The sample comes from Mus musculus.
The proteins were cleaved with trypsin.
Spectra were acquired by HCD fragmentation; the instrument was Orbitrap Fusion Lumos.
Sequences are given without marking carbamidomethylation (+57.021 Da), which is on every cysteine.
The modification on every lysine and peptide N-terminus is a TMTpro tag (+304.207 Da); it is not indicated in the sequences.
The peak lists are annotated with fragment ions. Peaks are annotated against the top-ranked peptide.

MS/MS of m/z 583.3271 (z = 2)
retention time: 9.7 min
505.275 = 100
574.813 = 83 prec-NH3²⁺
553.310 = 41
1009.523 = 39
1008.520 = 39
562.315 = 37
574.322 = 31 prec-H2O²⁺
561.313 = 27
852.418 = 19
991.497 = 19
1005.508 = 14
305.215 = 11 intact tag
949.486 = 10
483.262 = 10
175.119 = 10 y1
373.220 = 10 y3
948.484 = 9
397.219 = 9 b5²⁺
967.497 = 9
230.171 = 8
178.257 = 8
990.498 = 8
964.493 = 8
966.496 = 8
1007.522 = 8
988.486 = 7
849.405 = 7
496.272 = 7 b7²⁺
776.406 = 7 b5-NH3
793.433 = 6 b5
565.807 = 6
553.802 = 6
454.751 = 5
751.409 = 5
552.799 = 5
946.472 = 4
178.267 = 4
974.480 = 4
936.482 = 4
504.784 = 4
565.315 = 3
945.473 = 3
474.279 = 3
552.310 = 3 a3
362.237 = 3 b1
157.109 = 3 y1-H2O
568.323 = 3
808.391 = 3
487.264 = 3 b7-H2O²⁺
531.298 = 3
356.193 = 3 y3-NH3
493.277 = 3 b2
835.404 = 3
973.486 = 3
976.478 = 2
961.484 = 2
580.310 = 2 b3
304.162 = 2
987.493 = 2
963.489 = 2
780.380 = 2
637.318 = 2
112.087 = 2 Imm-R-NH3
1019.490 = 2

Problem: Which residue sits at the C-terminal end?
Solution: Arginine [R].

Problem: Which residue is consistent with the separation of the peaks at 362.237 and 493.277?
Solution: The spacing of 131.040 matches methionine (M), whose residue mass is 131.040.

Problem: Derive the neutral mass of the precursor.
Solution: Multiplying (m/z − 1.00728) by 2 gives a neutral mass of 1164.640 Da.

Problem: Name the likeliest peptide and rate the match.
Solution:
1. GMSGRPTR, probability 0.99

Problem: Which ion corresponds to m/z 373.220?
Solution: The peak at m/z 373.220 belongs to y3, i.e. the last 3 residues (PTR), charge 1+.